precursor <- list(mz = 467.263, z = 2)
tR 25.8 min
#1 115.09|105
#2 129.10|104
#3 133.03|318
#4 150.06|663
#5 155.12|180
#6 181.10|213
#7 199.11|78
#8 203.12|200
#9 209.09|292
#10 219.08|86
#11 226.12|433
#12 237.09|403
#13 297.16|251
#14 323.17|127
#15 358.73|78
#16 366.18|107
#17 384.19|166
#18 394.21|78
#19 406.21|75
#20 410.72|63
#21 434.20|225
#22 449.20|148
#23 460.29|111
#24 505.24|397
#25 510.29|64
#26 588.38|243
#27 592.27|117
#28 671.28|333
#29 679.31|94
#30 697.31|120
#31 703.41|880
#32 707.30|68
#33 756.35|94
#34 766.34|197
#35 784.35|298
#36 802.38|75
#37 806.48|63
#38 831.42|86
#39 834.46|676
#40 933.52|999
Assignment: VMDKTRAL (prob. 0.99)
Modified residues: none | Calculated monoisotopic mass: 932.5113 Da | Bond coverage: 4 of 7 | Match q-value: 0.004 | Residues whose order the peaks leave open: T5-L8
Marked peaks:
203.12: a2
460.29: y4
588.38: y5
703.41: y6
834.46: y7
933.52: p

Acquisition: organism=Homo sapiens. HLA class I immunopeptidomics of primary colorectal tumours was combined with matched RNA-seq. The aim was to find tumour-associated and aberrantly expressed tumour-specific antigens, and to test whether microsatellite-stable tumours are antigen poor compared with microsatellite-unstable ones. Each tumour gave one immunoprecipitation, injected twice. No protease was used to prepare these peptides. Which instrument? Orbitrap Ascend.